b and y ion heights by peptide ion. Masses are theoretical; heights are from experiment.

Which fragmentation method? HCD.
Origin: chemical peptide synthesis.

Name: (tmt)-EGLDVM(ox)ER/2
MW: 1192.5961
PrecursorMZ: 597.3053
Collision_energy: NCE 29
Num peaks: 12
175.119 29 y1
304.162 2 y2
359.213 14 b1
416.234 1 b2
529.318 6 b3
550.265 60 y4
644.345 100 b4
665.292 3 y5
743.414 20 b5
835.398 11 y7
890.449 9 b6
1019.492 12 b7

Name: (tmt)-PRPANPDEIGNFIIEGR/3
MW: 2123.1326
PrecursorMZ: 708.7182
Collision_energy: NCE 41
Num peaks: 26
175.119 30 y1
232.140 54 y2
242.166 5 b2++
361.183 12 y3
383.232 19 b5++
431.758 8 b6++
474.267 25 y4
483.324 7 b2
489.272 100 b7++
553.793 63 b8++
587.351 24 y5
610.335 14 b9++
638.846 16 b10++
651.414 6 b4
695.867 37 b11++
734.420 18 y6
765.457 20 b5
769.402 6 b12++
848.462 11 y7
905.484 49 y8
975.518 4 b16++
977.537 26 b7
1018.568 12 y9
1106.579 13 b8
1147.611 12 y10
1359.690 5 y12

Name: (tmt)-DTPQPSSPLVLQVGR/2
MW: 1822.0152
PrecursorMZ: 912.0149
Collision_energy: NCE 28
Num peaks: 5
345.197 80 b1
446.245 100 b2
671.356 80 b4
1152.674 60 y11
1377.785 40 y13

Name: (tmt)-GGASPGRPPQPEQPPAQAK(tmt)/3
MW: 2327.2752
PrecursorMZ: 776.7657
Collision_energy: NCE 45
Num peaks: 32
287.192 19 b1
288.189 3 y3++
344.213 25 b2
372.234 5 y5++
376.276 53 y1
406.732 9 b7++
415.250 49 b3
420.761 12 y6++
447.313 46 y2
455.259 2 b8++
502.282 100 b4
503.785 2 b9++
567.815 13 b10++
575.371 24 y3
599.335 2 b5
646.409 22 y4
656.357 25 b6
680.862 29 b12++
743.461 49 y5
744.891 21 b13++
758.920 2 y12++
793.418 8 b14++
812.458 17 b7
840.514 72 y6
877.463 6 b16++
914.007 3 y15++
941.492 3 b17++
1006.563 5 b9
1134.622 7 b10
1194.668 9 y9
1360.717 17 b12
1488.776 4 b13

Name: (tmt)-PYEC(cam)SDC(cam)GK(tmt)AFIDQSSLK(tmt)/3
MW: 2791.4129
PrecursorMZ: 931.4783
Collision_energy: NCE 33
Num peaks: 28
376.276 74 y1
489.360 42 y2
490.286 16 b2
576.392 21 y3
619.329 26 b3
663.424 21 y4
778.368 26 b9++
779.360 11 b4
791.482 58 y5
797.982 5 y10++
813.886 37 b10++
826.493 11 y11++
866.392 5 b5
887.421 37 b11++
906.509 95 y6
943.963 37 b12++
981.419 37 b6
1001.476 100 b13++
1007.538 11 y14++
1019.593 16 y7
1065.505 11 b14++
1087.553 16 y15++
1109.021 5 b15++
1152.074 5 y16++
1166.662 16 y8
1209.079 5 b17++
1233.606 11 y17++
1237.699 11 y9